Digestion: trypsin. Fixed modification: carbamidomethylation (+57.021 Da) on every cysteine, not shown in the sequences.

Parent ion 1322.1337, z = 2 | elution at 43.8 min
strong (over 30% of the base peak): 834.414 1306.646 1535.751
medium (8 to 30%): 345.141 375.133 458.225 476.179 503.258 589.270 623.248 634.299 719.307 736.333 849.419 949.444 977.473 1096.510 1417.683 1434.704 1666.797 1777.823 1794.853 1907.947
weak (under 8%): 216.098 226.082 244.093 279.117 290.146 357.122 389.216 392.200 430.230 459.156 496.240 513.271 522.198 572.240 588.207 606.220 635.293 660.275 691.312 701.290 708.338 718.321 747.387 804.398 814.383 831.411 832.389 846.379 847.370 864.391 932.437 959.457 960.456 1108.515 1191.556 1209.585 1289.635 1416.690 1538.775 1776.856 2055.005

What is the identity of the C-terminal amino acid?
Arginine, i.e. R.

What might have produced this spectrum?
- ITNEMFIQMTQPIFDSLMNVDR (99%)

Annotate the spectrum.
y11	1306.646
y13	1535.751
y7	834.414
y14	1666.797
y15	1794.853
b6	736.333
y9	1096.510
y15-NH3	1777.823
b6-NH3	719.307
b4	458.225
y16	1907.947
y8	949.444
y4	503.258
y12-NH3	1417.683
TNE internal	345.141
b7	849.419
NEM internal	375.133
y5	634.299
TNEM internal	476.179
b8	977.473
b5	589.270
y17	2055.005
y3	389.216
b6-H2O	718.321
NE internal	244.093
y2	290.146
b7-NH3	832.389
b9	1108.515
TN internal	216.098
b8-NH3	960.456
y6	747.387
y15-H2O	1776.856
NE-H2O internal	226.082
b10-H2O	1191.556
a6	708.338
b7-H2O	831.411
MFI internal	392.200
b8-H2O	959.457
MF internal	279.117
NEM-H2O internal	357.122
a4	430.230
b5-NH3	572.240
y11-NH3	1289.635